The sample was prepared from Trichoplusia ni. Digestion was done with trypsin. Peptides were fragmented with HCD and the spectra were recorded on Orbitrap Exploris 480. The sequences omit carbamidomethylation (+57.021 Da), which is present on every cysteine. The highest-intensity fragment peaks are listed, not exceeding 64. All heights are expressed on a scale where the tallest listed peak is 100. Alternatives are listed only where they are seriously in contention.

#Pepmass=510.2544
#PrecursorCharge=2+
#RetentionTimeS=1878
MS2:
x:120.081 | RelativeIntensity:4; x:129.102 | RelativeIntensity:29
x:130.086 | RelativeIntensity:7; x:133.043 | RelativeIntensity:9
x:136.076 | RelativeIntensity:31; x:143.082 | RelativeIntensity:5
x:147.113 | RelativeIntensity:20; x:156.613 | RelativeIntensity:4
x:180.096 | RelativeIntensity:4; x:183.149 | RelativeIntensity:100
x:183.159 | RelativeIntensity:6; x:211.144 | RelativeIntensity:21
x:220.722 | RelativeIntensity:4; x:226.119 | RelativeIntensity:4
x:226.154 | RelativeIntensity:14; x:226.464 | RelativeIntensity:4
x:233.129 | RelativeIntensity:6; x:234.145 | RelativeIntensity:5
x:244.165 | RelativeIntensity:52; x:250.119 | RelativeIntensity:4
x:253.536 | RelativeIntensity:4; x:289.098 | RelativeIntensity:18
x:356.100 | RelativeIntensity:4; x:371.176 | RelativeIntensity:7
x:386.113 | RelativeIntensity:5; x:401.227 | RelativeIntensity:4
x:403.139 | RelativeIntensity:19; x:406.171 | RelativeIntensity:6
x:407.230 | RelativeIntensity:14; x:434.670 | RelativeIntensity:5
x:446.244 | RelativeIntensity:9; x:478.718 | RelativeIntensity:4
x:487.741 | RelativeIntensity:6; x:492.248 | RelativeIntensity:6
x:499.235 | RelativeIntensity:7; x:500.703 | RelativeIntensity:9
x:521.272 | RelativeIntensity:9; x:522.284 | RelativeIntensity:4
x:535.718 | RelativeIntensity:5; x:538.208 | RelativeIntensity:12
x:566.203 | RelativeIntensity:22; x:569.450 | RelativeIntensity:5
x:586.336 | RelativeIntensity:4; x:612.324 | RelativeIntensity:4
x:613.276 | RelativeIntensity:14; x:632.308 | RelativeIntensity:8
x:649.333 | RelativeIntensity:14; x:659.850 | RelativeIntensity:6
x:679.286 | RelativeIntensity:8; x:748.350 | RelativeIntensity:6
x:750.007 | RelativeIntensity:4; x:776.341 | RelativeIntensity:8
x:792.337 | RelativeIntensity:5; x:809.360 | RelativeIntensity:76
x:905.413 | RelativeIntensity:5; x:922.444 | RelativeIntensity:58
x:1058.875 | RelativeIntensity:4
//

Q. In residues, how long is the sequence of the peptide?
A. Its length is 8 residues.

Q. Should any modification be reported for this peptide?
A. No, there is none to report.

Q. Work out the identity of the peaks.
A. y(1) 147.113, y(2) 244.165, y(3) 407.230, y(4) 521.272, y(5) 649.333, y(6) 809.360, y(7) 922.444, b(2) 211.144, b(3) 371.176, b(4) 499.235, b(5) 613.276, b(6) 776.341, y(1)-H2O 129.102, y(1)-NH3 130.086, y(2)-H2O 226.154, y(5)-NH3 632.308, y(6)-NH3 792.337, y(7)-NH3 905.413, a(2) 183.149, a(6) 748.350, int CQ 289.098, int CQN 403.139, int QNY 406.171, int CQNY 566.203, Imm-C(cam) 133.043, Imm-Y 136.076

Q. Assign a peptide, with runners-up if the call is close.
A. PLCQNYPK (almost certain, 99%)

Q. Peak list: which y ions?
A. y1, y2, y3, y4, y5, y6 and y7.